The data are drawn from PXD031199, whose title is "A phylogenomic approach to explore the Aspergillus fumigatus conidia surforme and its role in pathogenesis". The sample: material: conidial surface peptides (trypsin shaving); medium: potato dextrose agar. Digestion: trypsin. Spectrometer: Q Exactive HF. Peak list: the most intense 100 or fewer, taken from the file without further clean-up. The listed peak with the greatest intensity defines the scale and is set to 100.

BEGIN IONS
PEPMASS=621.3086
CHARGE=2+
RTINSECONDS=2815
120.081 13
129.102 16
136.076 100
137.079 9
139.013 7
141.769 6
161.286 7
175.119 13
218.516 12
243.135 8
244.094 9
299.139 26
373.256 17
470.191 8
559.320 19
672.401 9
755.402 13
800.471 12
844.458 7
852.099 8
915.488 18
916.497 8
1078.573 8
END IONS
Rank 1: YYDQIADVVR
Confidence in the match: firm
Calculated mass: 1240.6088 Da | Cleavages seen: 6 of 9 | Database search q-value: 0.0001 | Residues whose order the peaks leave open: A6-D7
Peaks accounted for:
* 175.12 = y1
* 373.26 = y3
* 559.32 = y5
* 672.40 = y6
* 800.47 = y7
* 915.49 = y8
* 299.14 = a2
* 244.09 = internal-DQ
* 136.08 = Imm-Y
* 137.08 = Imm-Y M+1
* 916.50 = y8 M+1